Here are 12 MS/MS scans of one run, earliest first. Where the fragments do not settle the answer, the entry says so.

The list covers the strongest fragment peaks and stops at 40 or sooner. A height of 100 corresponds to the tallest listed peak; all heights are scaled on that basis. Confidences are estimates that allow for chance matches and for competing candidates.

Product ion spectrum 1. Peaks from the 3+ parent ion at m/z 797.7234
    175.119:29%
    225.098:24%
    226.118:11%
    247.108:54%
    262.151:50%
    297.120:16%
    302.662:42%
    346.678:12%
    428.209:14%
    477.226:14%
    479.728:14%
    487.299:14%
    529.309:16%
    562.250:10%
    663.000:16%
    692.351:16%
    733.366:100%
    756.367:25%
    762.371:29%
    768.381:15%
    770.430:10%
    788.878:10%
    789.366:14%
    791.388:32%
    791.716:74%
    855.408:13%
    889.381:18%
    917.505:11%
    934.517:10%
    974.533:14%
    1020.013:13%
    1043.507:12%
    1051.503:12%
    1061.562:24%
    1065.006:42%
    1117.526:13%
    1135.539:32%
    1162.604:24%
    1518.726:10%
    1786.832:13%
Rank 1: REAPTHYPLGVSEFSDRGESR with an M+1 precursor
Confidence: strong, 90%
Matched intensity: 42%
Stretches of unproven order: E2-H6, P8-E13, F14-D16, R17-E19
Peak identities:
- y1, 175.119
- y2, 262.151
- y5++, 302.662
- b6++, 346.678
- b7++, 428.209
- y8++, 477.226
- b6, 692.351
- y14++, 768.381
- precursor-H2O+++, 791.388
- precursor-NH3+++, 791.716
- b7, 855.408
- b19++, 1065.006
- y20++, 1117.526
- y14-NH3, 1518.726
- b16, 1786.832

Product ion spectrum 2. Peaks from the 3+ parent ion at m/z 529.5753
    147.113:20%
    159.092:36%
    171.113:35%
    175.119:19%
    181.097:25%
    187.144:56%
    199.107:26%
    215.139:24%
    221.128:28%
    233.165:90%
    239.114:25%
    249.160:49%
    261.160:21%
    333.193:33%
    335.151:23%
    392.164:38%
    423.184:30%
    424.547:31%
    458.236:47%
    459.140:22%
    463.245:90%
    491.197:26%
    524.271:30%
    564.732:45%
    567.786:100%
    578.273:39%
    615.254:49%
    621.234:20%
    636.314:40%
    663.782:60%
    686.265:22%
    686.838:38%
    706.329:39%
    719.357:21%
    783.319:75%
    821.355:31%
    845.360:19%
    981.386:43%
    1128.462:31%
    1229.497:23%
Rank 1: IFPTFC[Carbamidomethyl]DQN[Deamidated]C[Carbamidomethyl]RK
Confidence: very strong, 99%
Matched intensity: 47%
Stretches of unproven order: I1-F2, C10-R11
Peak identities:
- y1, 147.113
- internal PT-CO, 171.113
- internal PT-H2O, 181.097
- internal PT, 199.107
- a2, 233.165
- b2, 261.160
- y3, 463.245
- y7++, 491.197
- y8++, 564.732
- y4, 578.273
- y9++, 615.254
- internal PTFC[Carbamidomethyl]D, 621.234
- y10++, 663.782
- y5, 706.329
- y6, 821.355
- y7, 981.386
- y8, 1128.462
- y9, 1229.497

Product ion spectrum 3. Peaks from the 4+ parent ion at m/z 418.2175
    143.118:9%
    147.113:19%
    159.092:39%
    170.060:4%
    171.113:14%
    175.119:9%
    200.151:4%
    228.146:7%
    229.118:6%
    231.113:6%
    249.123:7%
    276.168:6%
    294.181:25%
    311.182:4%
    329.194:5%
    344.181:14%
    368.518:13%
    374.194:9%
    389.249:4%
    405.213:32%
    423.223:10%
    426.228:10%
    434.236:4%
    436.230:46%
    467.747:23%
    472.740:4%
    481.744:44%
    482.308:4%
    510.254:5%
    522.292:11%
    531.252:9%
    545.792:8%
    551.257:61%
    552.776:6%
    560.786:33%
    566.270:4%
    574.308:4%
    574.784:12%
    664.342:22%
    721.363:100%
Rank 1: RATSN[Deamidated]RFQWVEFK
Confidence: very strong, 98%
Matched intensity: 37%
Stretches of unproven order: R1-A2, S4-N5, F7-Q8
Peak identities:
- y1, 147.113
- imm W, 159.092
- a2, 200.151
- b2, 228.146
- y2, 294.181
- b3-H2O, 311.182
- b3, 329.194
- b6++, 344.181
- y3-H2O, 405.213
- y3, 423.223
- b8-H2O++, 472.740
- b8++, 481.744
- y4, 522.292
- b5, 531.252
- b9-NH3++, 566.270
- b9++, 574.784

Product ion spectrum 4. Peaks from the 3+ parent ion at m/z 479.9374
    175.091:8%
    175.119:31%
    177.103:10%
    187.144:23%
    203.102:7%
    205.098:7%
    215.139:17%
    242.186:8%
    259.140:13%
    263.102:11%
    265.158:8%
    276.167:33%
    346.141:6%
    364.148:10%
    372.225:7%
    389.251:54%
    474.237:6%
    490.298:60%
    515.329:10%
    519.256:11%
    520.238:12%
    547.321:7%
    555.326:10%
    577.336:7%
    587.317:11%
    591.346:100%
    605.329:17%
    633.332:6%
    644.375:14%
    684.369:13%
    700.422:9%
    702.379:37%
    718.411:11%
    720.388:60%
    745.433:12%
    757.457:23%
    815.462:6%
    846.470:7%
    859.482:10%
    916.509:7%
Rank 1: IKFN[Deamidated]TLETTLTR
Confidence: strong, 95%
Matched intensity: 75%
Stretches of unproven order: I1-K2, N4-T5, T9-L10
Peak identities:
- y1, 175.119
- internal TL-CO, 187.144
- internal TT, 203.102
- internal TL, 215.139
- b2, 242.186
- y2-NH3, 259.140
- internal FN[Deamidated], 263.102
- y2, 276.167
- internal FN[Deamidated]T-H2O, 346.141
- internal FN[Deamidated]T, 364.148
- b3-NH3, 372.225
- b3, 389.251
- y4, 490.298
- a5, 577.336
- b5-H2O, 587.317
- y5, 591.346
- b5, 605.329
- y6-H2O, 702.379
- b6, 718.411
- y6, 720.388
- y7-H2O, 815.462
- y8-H2O, 916.509

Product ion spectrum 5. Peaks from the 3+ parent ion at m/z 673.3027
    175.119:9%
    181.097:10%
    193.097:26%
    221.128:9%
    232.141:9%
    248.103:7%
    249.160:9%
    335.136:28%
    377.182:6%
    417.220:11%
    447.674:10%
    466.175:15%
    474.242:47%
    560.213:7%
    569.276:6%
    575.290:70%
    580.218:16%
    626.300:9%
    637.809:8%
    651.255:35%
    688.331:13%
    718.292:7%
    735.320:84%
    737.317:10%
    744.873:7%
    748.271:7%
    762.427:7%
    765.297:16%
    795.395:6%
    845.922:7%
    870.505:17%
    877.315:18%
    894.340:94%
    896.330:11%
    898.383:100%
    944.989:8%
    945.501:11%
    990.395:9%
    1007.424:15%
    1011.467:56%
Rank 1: [Carbamidomethyl]-YNMNANEILYC[Carbamidomethyl]TGGQGR
Confidence: moderate, 65%
Runners-up: other (very weak, 35%)
Peak identities:
- y1, 175.119
- a1, 193.097
- y2, 232.141
- b2, 335.136
- y4, 417.220
- b3, 466.175
- y5, 474.242
- y6, 575.290
- b4, 580.218
- b5, 651.255
- y7-NH3, 718.292
- y7, 735.320
- b6-NH3, 748.271
- b6, 765.297
- b7-NH3, 877.315
- b7, 894.340
- y8, 898.383
- b8-NH3, 990.395
- b8, 1007.424
- y9, 1011.467

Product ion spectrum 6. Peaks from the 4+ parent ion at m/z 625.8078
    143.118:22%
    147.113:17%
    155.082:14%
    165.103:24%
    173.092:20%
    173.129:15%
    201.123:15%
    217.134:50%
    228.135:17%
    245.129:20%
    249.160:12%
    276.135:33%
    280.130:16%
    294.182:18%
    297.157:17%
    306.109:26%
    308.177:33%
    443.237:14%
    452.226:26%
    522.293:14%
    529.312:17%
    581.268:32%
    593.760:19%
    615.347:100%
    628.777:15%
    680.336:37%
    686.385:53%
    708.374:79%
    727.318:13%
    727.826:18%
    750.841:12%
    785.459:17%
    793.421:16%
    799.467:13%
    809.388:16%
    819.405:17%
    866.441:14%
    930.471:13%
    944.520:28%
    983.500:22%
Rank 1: EAPFPNAC[Carbamidomethyl]HFSQINSLAPAQATK with an M+1 precursor
Confidence: very weak, 30%
Runners-up: EAPFPN[Deamidated]AC[Carbamidomethyl]HFSQINSLAPAQATK (very weak, 15%); EAPFPNAC[Carbamidomethyl]HFSQIN[Deamidated]SLAPAQATK (very weak, 10%); other (weak, 45%)
Peak identities (first sequence):
- y1, 147.113
- a2, 173.092
- b3-H2O, 280.130
- internal PAQ, 297.157
- y6++, 308.177
- y6, 615.347
- y7, 686.385
- y8, 799.467

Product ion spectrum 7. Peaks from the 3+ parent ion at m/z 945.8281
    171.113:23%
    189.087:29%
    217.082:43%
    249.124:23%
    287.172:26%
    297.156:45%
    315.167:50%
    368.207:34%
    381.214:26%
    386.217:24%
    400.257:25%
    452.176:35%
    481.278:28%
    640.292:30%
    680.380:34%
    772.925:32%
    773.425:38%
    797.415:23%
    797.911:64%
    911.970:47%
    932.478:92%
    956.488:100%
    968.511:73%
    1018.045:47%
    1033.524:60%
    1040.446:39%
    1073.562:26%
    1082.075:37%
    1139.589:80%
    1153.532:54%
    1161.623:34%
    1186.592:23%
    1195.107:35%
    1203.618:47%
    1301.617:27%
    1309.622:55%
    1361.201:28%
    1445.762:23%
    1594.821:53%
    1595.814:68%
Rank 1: IGGSLQDQVIYDVGNLKTPC[Carbamidomethyl]RPFQK with an M+2 precursor
Confidence: very strong, 98%
Matched intensity: 49%
Stretches of unproven order: I1-G2, G3-S4, Y11-D12, G14-L16, P19-K25
Peak identities:
- b2, 171.113
- a4, 287.172
- b4-H2O, 297.156
- b4, 315.167
- y13++, 772.925
- y13++ M+1, 773.425
- y15++, 911.970
- y7, 932.478
- y16++, 968.511
- y17++, 1018.045
- y8, 1033.524
- y18-NH3++, 1073.562
- y18++, 1082.075
- y19++, 1139.589
- y9, 1161.623
- y20-NH3++, 1195.107
- y20++, 1203.618
- y12, 1445.762

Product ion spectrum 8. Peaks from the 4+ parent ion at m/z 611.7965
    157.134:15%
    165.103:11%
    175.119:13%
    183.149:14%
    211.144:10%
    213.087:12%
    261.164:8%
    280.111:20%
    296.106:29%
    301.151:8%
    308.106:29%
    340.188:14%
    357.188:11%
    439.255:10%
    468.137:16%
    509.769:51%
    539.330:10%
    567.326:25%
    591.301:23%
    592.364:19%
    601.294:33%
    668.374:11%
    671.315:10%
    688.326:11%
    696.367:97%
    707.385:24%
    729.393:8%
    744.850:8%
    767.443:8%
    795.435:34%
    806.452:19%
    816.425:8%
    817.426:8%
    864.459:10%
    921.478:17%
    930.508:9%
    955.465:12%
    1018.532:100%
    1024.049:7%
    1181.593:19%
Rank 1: ERAPIEVC[Carbamidomethyl]FC[Carbamidomethyl]YPDVDAAFKR with an M+1 precursor
Confidence: very strong, 99%
Matched intensity: 78%
Stretches of unproven order: E1-A3, P4-I5, D15-A16, A17-K19
Peak identities:
- y1, 175.119
- internal PI-CO, 183.149
- internal PI, 211.144
- internal PD, 213.087
- y4++, 261.164
- internal C[Carbamidomethyl]F-CO, 280.111
- internal C[Carbamidomethyl]F, 308.106
- internal PIE, 340.188
- b3, 357.188
- internal PIEV, 439.255
- internal C[Carbamidomethyl]FC[Carbamidomethyl], 468.137
- y9++, 509.769
- a5, 539.330
- b5, 567.326
- y10++, 591.301
- a6, 668.374
- y11++, 671.315
- b6, 696.367
- y6, 707.385
- y12++, 744.850
- a7, 767.443
- b7, 795.435
- y7, 806.452
- y8, 921.478
- b8, 955.465
- y9, 1018.532
- y10, 1181.593

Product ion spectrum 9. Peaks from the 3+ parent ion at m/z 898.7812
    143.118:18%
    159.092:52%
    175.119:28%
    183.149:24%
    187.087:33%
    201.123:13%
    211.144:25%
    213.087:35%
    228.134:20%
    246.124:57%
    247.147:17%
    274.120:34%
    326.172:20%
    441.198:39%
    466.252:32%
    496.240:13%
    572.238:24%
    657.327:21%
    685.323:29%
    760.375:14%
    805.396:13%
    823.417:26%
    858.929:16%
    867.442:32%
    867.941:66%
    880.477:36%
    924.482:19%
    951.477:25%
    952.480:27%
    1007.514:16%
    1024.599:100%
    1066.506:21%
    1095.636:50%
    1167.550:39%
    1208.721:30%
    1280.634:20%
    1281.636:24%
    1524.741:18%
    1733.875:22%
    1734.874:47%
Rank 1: SWPDLDMLPLGWLTDQGSNVGPHR with an M+3 precursor
Confidence: strong, 90%
Matched intensity: 57%
Stretches of unproven order: S1-W2, P3-L8, P9-W12, G17-V20, G21-H23
Peak identities:
- imm W, 159.092
- y1, 175.119
- a2, 246.124
- b2, 274.120
- internal PDL, 326.172
- internal PDLD, 441.198
- y4, 466.252
- internal PDLDM, 572.238
- internal PDLDML, 685.323
- y8, 823.417
- y16-NH3++, 858.929
- y16++, 867.442
- y16++ M+1, 867.941
- y9, 951.477
- y9 M+1, 952.480
- y10, 1066.506
- y11, 1167.550
- y12, 1280.634
- y12 M+1, 1281.636
- y16, 1733.875
- y16 M+1, 1734.874

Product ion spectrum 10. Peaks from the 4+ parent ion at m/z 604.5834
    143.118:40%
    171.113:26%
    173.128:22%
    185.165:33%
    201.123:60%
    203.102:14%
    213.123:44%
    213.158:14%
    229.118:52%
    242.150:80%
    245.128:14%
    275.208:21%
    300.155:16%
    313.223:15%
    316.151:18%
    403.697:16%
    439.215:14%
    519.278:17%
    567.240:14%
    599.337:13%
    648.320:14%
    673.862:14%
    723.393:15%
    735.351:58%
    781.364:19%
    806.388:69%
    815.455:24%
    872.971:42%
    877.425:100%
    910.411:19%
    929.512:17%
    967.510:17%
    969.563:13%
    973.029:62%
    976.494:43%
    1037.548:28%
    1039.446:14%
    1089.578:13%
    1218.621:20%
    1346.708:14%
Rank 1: AGIVESLDALVKELVAASEDEKK with an M+1 precursor
Confidence: very strong, 99%
Matched intensity: 83%
Stretches of unproven order: A1-I3, A9-L10, D20-E21
Peak identities:
- internal GI-CO, 143.118
- internal GI, 171.113
- internal SL-CO, 173.128
- internal IV-CO, 185.165
- internal SL, 201.123
- internal IV, 213.158
- internal VE, 229.118
- b3, 242.150
- y2, 275.208
- internal LDA, 300.155
- y5-NH3++, 316.151
- y7++, 403.697
- y8++, 439.215
- y4, 519.278
- y5, 648.320
- y12++, 673.862
- y13++, 723.393
- y6, 735.351
- y7, 806.388
- y15++, 815.455
- y16++, 872.971
- y8, 877.425
- y17++, 929.512
- y18++, 973.029
- y9, 976.494
- y19++, 1037.548
- y10, 1089.578
- y11, 1218.621
- y12, 1346.708

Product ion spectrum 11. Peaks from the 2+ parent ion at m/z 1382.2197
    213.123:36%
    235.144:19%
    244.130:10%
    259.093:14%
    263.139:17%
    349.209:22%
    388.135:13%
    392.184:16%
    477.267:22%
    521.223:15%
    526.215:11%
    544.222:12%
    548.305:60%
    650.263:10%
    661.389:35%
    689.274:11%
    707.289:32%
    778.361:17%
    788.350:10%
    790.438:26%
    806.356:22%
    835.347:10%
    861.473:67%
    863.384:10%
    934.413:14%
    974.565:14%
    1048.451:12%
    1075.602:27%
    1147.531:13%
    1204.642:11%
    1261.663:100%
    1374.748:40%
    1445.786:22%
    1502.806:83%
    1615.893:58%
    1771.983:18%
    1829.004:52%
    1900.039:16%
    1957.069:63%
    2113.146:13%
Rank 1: YVEEEGVGAGGVLGAIGETIAEIAQTTK with an M+1 precursor
Confidence: very strong, 99%
Matched intensity: 91%
Stretches of unproven order: Y1-V2, T19-I20, T26-K28
Peak identities:
- a2, 235.144
- internal EE, 259.093
- b2, 263.139
- y3, 349.209
- internal EEE, 388.135
- b3, 392.184
- y4, 477.267
- b4, 521.223
- y5, 548.305
- b5, 650.263
- y6, 661.389
- b6-H2O, 689.274
- b6, 707.289
- a7, 778.361
- b7-H2O, 788.350
- y7, 790.438
- b7, 806.356
- y8, 861.473
- b8, 863.384
- b9, 934.413
- b11, 1048.451
- y10, 1075.602
- b12, 1147.531
- y11, 1204.642
- y12, 1261.663
- y13, 1374.748
- y14, 1445.786
- y15, 1502.806
- y16, 1615.893
- y18, 1771.983
- y19, 1829.004
- y20, 1900.039
- y21, 1957.069
- y23, 2113.146

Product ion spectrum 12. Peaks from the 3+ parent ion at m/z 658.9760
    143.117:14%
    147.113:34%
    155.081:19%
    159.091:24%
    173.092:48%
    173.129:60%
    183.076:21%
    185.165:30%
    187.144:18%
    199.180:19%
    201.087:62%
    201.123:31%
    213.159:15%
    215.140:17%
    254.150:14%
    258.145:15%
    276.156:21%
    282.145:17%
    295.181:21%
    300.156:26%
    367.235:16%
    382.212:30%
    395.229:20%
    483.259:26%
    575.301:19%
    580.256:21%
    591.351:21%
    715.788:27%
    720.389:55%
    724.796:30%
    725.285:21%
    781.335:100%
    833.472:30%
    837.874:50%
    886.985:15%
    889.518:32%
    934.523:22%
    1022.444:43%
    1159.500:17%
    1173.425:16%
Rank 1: EAVILEC[Carbamidomethyl]HSC[Carbamidomethyl]AEGEIEK with an M+1 precursor
Confidence: very strong, 99%
Matched intensity: 54%
Stretches of unproven order: E1-A2, E6-C7, S9-E12, G13-I15
Peak identities:
- y1, 147.113
- a2, 173.092
- b2-H2O, 183.076
- internal VI-CO, 185.165
- b2, 201.087
- internal VI, 213.159
- y2-H2O, 258.145
- y2, 276.156
- b3-H2O, 282.145
- b3, 300.156
- b4-H2O, 395.229
- y5, 575.301
- y10++, 580.256
- y12-H2O++, 715.788
- y12++, 724.796
- y13++, 781.335
- y14++, 837.874
- y9, 1022.444
- y10, 1159.500

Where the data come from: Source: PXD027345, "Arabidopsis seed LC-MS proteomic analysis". Source organism: Arabidopsis thaliana. Protein cleavage by trypsin. These are HCD spectra acquired on Q Exactive HF.